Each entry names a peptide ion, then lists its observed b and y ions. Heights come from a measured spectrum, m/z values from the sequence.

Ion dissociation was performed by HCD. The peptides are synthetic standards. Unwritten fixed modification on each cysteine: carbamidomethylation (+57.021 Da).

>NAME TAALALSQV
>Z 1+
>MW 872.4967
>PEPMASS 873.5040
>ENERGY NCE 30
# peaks
173.092 <90> b2
244.129 <450> b3
333.177 <130> y3
357.213 <370> b4
428.250 <999> b5
541.334 <210> b6

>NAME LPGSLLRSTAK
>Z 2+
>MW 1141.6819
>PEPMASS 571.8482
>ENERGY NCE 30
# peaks
147.113 <70> y1
211.144 <40> b2
218.150 <20> y2
355.198 <20> b4
466.780 <30> y9++
498.795 <10> b10++
515.306 <999> y10++
562.331 <30> y5
675.415 <40> y6
788.499 <20> y7
875.531 <30> y8
925.547 <10> b9
932.552 <160> y9
996.584 <30> b10
1029.605 <70> y10

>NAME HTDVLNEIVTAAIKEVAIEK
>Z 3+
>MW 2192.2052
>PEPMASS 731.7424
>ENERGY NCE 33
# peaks
147.113 <230> y1
239.114 <320> b2
276.155 <240> y2
283.650 <20> b5++
340.672 <70> b6++
354.141 <70> b3
389.239 <80> y3
405.193 <330> b7++
408.745 <70> y7++
453.209 <180> b4
460.277 <140> y4
461.735 <230> b8++
465.287 <40> y8++
500.806 <90> y9++
511.269 <100> b9++
536.324 <120> y10++
559.345 <120> y5
561.793 <130> b10++
566.293 <250> b5
586.848 <220> y11++
597.312 <20> b11++
632.830 <20> b12++
636.382 <130> y12++
680.336 <290> b6
688.388 <250> y6
692.924 <50> y13++
757.445 <20> y14++
809.379 <999> b7
814.467 <50> y15++
816.483 <400> y7
817.941 <100> b15++
867.475 <70> b16++
871.009 <70> y16++
902.994 <40> b17++
920.543 <50> y17++
922.463 <500> b8
929.567 <280> y8
978.057 <90> y18++
1000.604 <340> y9
1021.531 <210> b9
1024.057 <40> b19++
1028.580 <80> y19++
1071.641 <250> y10
1122.579 <40> b10
1172.688 <470> y11
1193.616 <70> b11
1264.653 <90> b12
1271.757 <260> y12
1377.737 <70> b13
1384.841 <40> y13

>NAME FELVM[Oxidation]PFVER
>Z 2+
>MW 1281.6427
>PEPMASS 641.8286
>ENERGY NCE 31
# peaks
175.119 <60> y1
277.118 <789> b2
304.162 <50> y2
390.202 <380> b3
397.697 <150> y6++
403.230 <30> y3
447.231 <30> y7++
489.271 <70> b4
503.773 <60> y8++
550.298 <40> y4
636.306 <40> b5
647.351 <999> y5
794.387 <609> y6
893.455 <330> y7
1006.539 <250> y8
1135.582 <40> y9

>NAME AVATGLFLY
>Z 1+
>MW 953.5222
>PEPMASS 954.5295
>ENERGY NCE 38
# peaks
171.113 <999> b2
182.081 <110> y1
242.150 <649> b3
295.165 <270> y2
343.198 <939> b4
400.219 <330> b5
513.303 <230> b6
660.372 <40> b7

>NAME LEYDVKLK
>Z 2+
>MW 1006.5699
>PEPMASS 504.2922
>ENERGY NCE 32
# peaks
147.113 <90> y1
243.134 <559> b2
260.197 <90> y2
383.229 <70> y6++
388.292 <160> y3
447.750 <30> y7++
487.360 <250> y4
521.224 <40> b4
602.387 <230> y5
748.388 <70> b6
765.451 <999> y6
894.493 <390> y7

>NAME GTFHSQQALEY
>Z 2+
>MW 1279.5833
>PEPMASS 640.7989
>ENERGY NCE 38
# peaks
159.076 <37> b2
182.081 <999> y1
311.124 <62> y2
329.651 <99> b6++
393.680 <99> b7++
424.208 <25> y3
429.199 <86> b8++
443.204 <308> b4
530.236 <296> b5
612.288 <25> y10++
658.294 <382> b6
786.353 <604> b7
857.390 <925> b8
970.474 <160> b9
1099.517 <37> b10

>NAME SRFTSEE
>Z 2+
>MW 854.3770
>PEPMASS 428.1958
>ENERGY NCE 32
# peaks
148.060 <999> y1
244.140 <190> b2
277.103 <30> y2
290.148 <20> b5++
391.209 <90> b3
492.257 <280> b4
579.289 <519> b5
708.331 <669> b6